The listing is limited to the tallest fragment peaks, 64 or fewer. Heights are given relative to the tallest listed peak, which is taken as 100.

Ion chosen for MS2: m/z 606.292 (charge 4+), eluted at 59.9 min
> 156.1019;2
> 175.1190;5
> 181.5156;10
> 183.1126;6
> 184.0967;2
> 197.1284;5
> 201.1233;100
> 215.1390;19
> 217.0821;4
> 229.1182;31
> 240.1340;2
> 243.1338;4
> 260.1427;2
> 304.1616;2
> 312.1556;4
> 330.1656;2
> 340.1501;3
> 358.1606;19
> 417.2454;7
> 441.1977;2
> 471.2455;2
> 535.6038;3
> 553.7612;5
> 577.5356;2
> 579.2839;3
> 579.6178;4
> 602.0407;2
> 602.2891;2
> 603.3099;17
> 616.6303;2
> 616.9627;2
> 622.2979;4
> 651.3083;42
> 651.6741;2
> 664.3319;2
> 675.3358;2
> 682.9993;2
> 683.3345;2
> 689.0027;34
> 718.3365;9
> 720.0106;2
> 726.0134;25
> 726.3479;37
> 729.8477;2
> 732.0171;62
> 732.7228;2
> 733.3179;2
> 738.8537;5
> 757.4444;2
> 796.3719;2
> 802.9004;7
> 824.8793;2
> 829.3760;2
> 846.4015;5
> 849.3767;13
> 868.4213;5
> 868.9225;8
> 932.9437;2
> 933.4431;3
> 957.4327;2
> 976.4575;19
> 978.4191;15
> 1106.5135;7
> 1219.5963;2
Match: DLEISEMKEQIKEMDGELER - 99%
Theoretical neutral mass: 2421.1403 Da
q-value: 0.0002
Protein: Uncharacterized protein (CHLRE_04g217914v5, A0A2K3DTF4)
Protein positions: 959-978
Ions assigned:
- y1, 175.1190
- a2, 201.1233
- internal-LE-CO, 215.1390
- internal-SE, 217.0821
- b2, 229.1182
- internal-LE, 243.1338
- internal-MK, 260.1427
- y2, 304.1616
- a3, 330.1656
- b3-H2O, 340.1501
- b3, 358.1606
- y3, 417.2454
- b4, 471.2455
- y13³⁺, 535.6038
- y9²⁺, 553.7612
- y19⁴⁺, 577.5356
- y14³⁺, 579.2839
- y14³⁺ isotope, 579.6178
- prec-NH3⁴⁺, 602.0407
- prec-NH3⁴⁺ isotope, 602.2891
- y5, 603.3099
- y15³⁺, 622.2979
- y16³⁺, 651.3083
- y17³⁺, 689.0027
- y6, 718.3365
- y12-H2O²⁺, 729.8477
- y18³⁺, 732.0171
- y12²⁺, 738.8537
- y13²⁺, 802.9004
- y7, 849.3767
- y14²⁺, 868.4213
- y14²⁺ isotope, 868.9225
- y15²⁺, 932.9437
- y15²⁺ isotope, 933.4431
- y16²⁺, 976.4575
- y8, 978.4191
- y9, 1106.5135
- y10, 1219.5963

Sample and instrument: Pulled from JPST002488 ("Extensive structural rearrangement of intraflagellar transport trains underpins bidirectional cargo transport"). The sample originates from Chlamydomonas reinhardtii. Deciliated cilia cross-linked in situ with 1 mM DSSO, acetone precipitated, reduced, alkylated, digested with trypsin/LysC, C18 desalted, fractionated by Superdex 30 size exclusion chromatography; Orbitrap Eclipse LC-MS with FAIMS at several compensation voltages. Experimental condition: strain: CC-4422 (dhc1b-3, mt+); genotype: dhc1b-3 temperature-sensitive dynein-2 heavy chain mutant; material: cilia; treatment: 34 °C for 10 hours, in situ DSSO cross-linking; medium: Tris-acetate-phosphate (TAP); extract: DSSO cross-linked peptides, size exclusion chromatography fraction; fraction: SEC C4. Proteolytic enzyme: trypsin. Which instrument? Orbitrap Eclipse.